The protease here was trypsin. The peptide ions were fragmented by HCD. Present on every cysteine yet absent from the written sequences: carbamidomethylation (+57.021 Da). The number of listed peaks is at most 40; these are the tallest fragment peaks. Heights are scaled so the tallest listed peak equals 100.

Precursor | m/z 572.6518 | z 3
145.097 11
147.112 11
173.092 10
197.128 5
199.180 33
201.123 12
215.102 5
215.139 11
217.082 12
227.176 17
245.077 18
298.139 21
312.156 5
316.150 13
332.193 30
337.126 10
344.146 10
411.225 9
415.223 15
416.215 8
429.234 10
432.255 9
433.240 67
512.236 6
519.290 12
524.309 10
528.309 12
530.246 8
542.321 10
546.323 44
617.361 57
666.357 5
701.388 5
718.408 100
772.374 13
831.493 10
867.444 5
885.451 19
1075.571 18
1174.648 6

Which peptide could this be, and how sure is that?
ILN[+0.9840]TVVDEITAITGQK
P(correct): 0.95

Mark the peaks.
ion	m/z
y1	147.11
y3	332.19
y4	433.24
y5	546.32
y6	617.36
y7	718.41
y8	831.49
y10	1075.57
b2	227.18
b5	542.32
b8	885.45
y4-NH3	416.22
y5-H2O	528.31
y7-NH3	701.39
b5-H2O	524.31
b8-H2O	867.44
a2	199.18
internal TA-CO	145.10
internal TA	173.09
internal IT-H2O	197.13
internal TV	201.12
internal VD	215.10
internal IT	215.14
internal N[+0.9840]T	217.08
internal DE	245.08
internal N[+0.9840]TV-H2O	298.14
internal N[+0.9840]TV	316.15
internal VDE	344.15
internal LN[+0.9840]TV	429.23

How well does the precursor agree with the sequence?
The m/z calculates to 572.6524, so the error is -1.0 ppm.

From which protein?
Large ribosomal subunit protein uL5 (rplE, Q6MJ25, Bdellovibrio bacteriovorus), residues 49 to 64.

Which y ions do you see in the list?
y1, y3, y4, y5, y6, y7, y8 and y10.